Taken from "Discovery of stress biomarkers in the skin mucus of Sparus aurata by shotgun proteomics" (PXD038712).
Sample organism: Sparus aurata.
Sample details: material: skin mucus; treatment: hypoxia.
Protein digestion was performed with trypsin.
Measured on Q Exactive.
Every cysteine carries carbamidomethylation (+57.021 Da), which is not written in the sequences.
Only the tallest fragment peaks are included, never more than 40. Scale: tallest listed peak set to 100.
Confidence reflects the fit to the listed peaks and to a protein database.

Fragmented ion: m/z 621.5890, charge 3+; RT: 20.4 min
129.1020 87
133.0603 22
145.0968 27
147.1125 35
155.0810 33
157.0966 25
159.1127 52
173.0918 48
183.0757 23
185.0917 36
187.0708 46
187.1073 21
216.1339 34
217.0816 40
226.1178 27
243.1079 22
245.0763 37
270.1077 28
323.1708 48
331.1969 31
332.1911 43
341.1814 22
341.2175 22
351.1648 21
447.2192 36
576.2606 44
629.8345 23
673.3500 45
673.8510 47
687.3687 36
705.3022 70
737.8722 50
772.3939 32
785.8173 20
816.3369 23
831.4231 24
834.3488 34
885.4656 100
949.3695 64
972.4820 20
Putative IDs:
1. IANQDADGEDEEEDGQK: fairly high
Chemical formula: C72H111N21O37
Mass error: +0.1 ppm
Matched intensity: 29%
Source protein: Coiled-coil and C2 domain-containing protein 1B (CC2D1A, A0A671TME7)
Residues: 454-470
Identified fragments: {"y1-H2O": 129.1020, "y1": 147.1125, "y3": 332.1911, "y4": 447.2192, "y5": 576.2606, "y6": 705.3022, "y7-H2O": 816.3369, "y7": 834.3488, "y8": 949.3695}